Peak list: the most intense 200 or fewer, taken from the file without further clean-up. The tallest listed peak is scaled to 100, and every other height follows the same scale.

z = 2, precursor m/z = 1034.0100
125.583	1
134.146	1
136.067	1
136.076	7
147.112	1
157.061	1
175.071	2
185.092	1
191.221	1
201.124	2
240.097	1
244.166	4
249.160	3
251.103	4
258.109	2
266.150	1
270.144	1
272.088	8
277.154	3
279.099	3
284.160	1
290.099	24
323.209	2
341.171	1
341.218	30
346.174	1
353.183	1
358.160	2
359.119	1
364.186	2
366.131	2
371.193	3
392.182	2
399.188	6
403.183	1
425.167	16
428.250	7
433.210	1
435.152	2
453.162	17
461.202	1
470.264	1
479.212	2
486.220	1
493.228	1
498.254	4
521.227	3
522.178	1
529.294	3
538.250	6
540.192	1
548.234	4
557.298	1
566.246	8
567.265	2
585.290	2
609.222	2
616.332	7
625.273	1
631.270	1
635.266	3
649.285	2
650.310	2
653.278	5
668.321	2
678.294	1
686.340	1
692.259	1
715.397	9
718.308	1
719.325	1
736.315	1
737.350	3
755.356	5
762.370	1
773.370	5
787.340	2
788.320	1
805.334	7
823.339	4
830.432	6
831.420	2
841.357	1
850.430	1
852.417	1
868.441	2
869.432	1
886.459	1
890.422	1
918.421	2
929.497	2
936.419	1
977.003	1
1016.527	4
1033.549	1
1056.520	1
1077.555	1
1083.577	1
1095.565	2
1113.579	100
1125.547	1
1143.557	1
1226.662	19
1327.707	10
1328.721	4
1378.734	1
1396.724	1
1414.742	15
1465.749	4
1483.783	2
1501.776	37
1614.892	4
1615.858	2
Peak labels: Imm-Y = 136.076, y1 = 147.112, b2-H2O = 157.061, b2 = 175.071, int PS = 185.092, int IS = 201.124, y2 = 244.166, int YI-CO = 249.160, int DY-CO = 251.103, int PSV-H2O = 266.150, b3-H2O = 272.088, int YI = 277.154, int DY = 279.099, int PSV = 284.160, b3 = 290.099, y3-H2O = 323.209, y3 = 341.218, int YIS-H2O = 346.174, int YIS = 364.186, int SDY = 366.131, int DYI = 392.182, int PSVD = 399.188, int DVST = 403.183, a4 = 425.167, y4 = 428.250, b4-H2O = 435.152, b4 = 453.162, int SDYI = 479.212, int PSVDV = 498.254, y5 = 529.294, a5 = 538.250, b5-H2O = 548.234, y11^2+ = 557.298, b5 = 566.246, int PSVDVS = 585.290, y6 = 616.332, b6-H2O = 635.266, b6 = 653.278, y7 = 715.397, b8-H2O = 823.339, y8 = 830.432, b8 = 841.357, y9 = 929.497, y10 = 1016.527, y11-H2O = 1095.565, y11 = 1113.579, y12 = 1226.662, y13 = 1327.707, y13 13C = 1328.721, y14-H2O = 1396.724, y14 = 1414.742, y15 = 1501.776
Putative IDs:
* SSDYISSTLPSVDVSTSPPK	99%
PTMs: none
Calculated monoisotopic mass: 2066.0055 Da
Error: -0.0 ppm
Share of listed intensity explained: 82%
Protein: Inner nuclear membrane protein Man1-like (LOC113500863, A0A7E5WA50)
Protein's organism: Trichoplusia ni
Stretches of unproven order: none

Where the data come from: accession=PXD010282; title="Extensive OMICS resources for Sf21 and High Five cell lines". Organisms in this study: Spodoptera frugiperda and Trichoplusia ni. Conditions of this sample: strain: High Five; material: cells; extract: tryptic peptides, high pH reversed-phase prefractionated; method: MaxQuant Andromeda peak list, HCD FTMS. Protease: trypsin. Fragment peaks have been charge-reduced to 1+ wherever their charge could be determined.